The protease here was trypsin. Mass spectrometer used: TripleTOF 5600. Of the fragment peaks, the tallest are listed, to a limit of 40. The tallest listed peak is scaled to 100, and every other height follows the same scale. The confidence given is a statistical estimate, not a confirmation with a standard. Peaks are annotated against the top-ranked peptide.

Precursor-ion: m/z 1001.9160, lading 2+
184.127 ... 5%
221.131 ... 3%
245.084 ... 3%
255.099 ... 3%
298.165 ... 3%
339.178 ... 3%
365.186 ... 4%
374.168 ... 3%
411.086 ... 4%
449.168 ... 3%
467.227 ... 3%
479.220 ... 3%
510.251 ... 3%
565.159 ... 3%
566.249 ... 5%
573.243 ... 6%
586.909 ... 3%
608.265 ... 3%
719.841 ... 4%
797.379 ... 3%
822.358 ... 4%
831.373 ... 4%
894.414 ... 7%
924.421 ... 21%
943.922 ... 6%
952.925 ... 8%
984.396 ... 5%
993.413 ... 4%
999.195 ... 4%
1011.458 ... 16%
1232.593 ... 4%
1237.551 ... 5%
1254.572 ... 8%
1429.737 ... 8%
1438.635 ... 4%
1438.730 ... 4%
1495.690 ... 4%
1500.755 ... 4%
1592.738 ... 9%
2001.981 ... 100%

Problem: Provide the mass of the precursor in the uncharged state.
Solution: It comes to 2001.817 Da, via (m/z − 1.00728) × 2.

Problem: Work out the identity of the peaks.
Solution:
365.186	y3
479.220	y4
566.249	y5
924.421	y8
1011.458	y9
1254.572	y12
1438.635	y14
719.841	y14++
1495.690	y15
1592.738	y16
411.086	b3
565.159	b5
1237.551	y12-NH3
831.373	y17-H3PO4++
952.925	prec-H3PO4++
993.413	prec-NH3++

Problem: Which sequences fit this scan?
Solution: ENS[Phospho]PGPSGSVSPFNSNAM[Oxidation]K
Conf.: 99%

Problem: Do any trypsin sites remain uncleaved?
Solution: No, none.

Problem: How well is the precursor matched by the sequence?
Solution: The calculated m/z equals 1001.9142; accordingly, the error equals +1.8 ppm.